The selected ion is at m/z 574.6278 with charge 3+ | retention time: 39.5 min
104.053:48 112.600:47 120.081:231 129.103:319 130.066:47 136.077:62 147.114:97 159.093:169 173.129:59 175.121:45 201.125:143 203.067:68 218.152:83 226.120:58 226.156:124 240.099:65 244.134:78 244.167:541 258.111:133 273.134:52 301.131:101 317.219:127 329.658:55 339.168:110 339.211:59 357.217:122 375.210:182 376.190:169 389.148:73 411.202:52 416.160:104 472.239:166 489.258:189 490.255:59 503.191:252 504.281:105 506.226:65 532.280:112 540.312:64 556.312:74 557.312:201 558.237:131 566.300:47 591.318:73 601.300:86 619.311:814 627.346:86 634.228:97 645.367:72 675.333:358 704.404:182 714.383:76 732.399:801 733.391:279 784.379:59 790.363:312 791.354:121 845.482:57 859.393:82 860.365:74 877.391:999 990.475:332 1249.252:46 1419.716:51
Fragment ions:
147.114,y1 +K
244.167,y2 +P
375.210,y3 +M
489.258,y4 +N
675.333,y5 +W
790.363,y6 +D
877.391,y7 +S
990.475,y8 +I
244.134,b2 +DK
357.217,b3 +I
472.239,b4 +D
619.311,b5 +F
732.399,b6 +I
845.482,b7 +I
129.103,y1-H2O
226.156,y2-H2O
329.658,y5-NH3++
859.393,y7-H2O
860.365,y7-NH3
226.120,b2-H2O
339.211,b3-H2O
601.300,b5-H2O
714.383,b6-H2O
591.318,a5
704.404,a6
173.129,internal IS-CO
201.125,internal IS
203.067,internal SD
301.131,internal WN
376.190,internal IDF
389.148,internal SDW
416.160,internal DWN
503.191,internal SDWN
104.053,immonium M
120.081,immonium F
159.093,immonium W
Peptide matches: {"DKIDFIISDWNMPK": 0.99}
Elemental formula: C79H120N18O23S
Mass error: +7.0 ppm
Intensity explained: 75%
Backbone bonds with an ion: 12 of 13
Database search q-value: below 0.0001
Protein: Response regulator (C3Y92_11525, A0A4P6HM72)
Location: 50-63
Observed mass: 1720.862 Da

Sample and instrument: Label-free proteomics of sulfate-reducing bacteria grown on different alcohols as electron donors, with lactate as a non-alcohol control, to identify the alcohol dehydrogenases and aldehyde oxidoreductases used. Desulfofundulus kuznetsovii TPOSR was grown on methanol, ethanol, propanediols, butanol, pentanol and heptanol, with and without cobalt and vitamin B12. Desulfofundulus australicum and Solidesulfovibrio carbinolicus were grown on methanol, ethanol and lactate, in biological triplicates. Sample conditions: material: cells; genotype: wild type; treatment: electron donor: methanol; dose: 20 mM; medium: sulfate basal medium with cobalt and vitamin B12; time: mid-exponential phase. The protease here was trypsin. Spectra were acquired by HCD fragmentation; the instrument was Orbitrap Exploris 480.